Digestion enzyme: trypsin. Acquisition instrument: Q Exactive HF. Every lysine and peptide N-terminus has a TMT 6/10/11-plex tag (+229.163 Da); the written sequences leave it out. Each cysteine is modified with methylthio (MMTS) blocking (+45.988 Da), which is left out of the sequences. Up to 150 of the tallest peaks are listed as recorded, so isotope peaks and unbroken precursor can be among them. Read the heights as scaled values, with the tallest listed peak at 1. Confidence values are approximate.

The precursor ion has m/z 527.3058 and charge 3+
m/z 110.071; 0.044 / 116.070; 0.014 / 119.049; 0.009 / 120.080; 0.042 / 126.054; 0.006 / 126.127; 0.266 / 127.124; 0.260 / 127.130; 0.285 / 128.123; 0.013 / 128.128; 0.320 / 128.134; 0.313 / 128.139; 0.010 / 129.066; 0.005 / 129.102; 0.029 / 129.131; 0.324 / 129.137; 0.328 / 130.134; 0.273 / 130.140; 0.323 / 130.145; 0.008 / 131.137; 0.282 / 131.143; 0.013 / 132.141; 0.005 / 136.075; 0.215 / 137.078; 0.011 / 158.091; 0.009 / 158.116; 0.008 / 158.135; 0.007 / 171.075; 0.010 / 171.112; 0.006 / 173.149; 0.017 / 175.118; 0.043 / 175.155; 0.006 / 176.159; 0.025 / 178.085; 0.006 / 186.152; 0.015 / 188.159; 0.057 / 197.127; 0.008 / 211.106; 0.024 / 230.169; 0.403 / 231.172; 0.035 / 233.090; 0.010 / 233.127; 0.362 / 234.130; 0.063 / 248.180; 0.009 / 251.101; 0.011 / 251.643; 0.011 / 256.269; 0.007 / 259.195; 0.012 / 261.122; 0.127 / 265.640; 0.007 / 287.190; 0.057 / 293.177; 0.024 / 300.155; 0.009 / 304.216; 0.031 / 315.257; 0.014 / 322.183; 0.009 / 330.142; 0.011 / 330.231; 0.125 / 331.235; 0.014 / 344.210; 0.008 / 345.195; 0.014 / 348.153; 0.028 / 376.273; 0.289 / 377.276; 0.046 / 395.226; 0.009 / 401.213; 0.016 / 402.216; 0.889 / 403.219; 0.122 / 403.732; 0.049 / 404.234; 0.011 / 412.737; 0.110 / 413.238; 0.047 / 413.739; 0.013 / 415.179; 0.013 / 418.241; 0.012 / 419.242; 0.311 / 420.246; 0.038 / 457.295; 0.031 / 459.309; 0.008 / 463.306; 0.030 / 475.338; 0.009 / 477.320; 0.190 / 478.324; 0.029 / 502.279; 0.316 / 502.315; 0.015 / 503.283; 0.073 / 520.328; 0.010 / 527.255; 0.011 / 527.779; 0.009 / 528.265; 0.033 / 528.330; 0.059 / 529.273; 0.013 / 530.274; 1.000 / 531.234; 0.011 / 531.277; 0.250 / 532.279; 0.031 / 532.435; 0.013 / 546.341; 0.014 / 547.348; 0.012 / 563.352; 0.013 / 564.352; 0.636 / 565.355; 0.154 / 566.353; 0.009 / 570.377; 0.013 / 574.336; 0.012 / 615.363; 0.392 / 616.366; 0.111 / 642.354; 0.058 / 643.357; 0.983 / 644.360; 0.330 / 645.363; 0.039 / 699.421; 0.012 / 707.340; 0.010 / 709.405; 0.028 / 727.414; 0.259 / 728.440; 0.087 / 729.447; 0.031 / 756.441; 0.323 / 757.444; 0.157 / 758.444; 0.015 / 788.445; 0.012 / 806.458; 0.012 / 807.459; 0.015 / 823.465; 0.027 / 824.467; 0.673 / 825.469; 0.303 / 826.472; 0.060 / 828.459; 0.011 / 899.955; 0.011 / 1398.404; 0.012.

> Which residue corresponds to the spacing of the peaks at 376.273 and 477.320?
The residue mass of threonine (T) is 101.048, which matches the gap of 101.047.

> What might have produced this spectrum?
GDQLIPYSTK 99%

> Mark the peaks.
reporter ion = 126.127 | reporter ion = 127.124 | reporter ion = 127.130 | reporter ion = 128.123 | reporter ion = 128.128 | reporter ion = 128.134 | reporter ion = 128.139 | reporter ion = 129.131 | reporter ion = 129.137 | reporter ion = 130.134 | reporter ion = 130.140 | reporter ion = 130.145 | reporter ion = 131.137 | reporter ion = 131.143 | reporter ion 13C = 132.141 | imm(Y) = 136.075 | imm(Y) 13C = 137.078 | intact tag = 230.169 | intact tag 13C = 231.172 | int(YS-H2O) = 233.090 | int(PY-CO) = 233.127 | int(PY-CO) 13C = 234.130 | int(YS) = 251.101 | a1+ = 259.195 | int(PY) = 261.122 | b1+ = 287.190 | int(PYS-H2O) = 330.142 | int(PYS) = 348.153 | y1+ = 376.273 | y1+ 13C = 377.276 | b2+ = 402.216 | b2+ 13C = 403.219 | y5-H2O++ = 403.732 | y5-H2O++ 13C = 404.234 | y5++ = 412.737 | y5++ 13C = 413.238 | y5++ 13C2 = 413.739 | y2-H2O+ = 459.309 | y2+ = 477.320 | y2+ 13C = 478.324 | a3+ = 502.279 | a3+ 13C = 503.283 | b3+ = 530.274 | b3+ 13C = 531.277 | b3+ 13C2 = 532.279 | y3-H2O+ = 546.341 | y3+ = 564.352 | y3+ 13C = 565.355 | y3+ 13C2 = 566.353 | a4+ = 615.363 | a4+ 13C = 616.366 | b4+ = 643.357 | b4+ 13C = 644.360 | b4+ 13C2 = 645.363 | y4-H2O+ = 709.405 | y4+ = 727.414 | b5+ = 756.441 | b5+ 13C = 757.444 | b5+ 13C2 = 758.444 | y5-H2O+ = 806.458 | y5+ = 824.467 | y5+ 13C = 825.469 | y5+ 13C2 = 826.472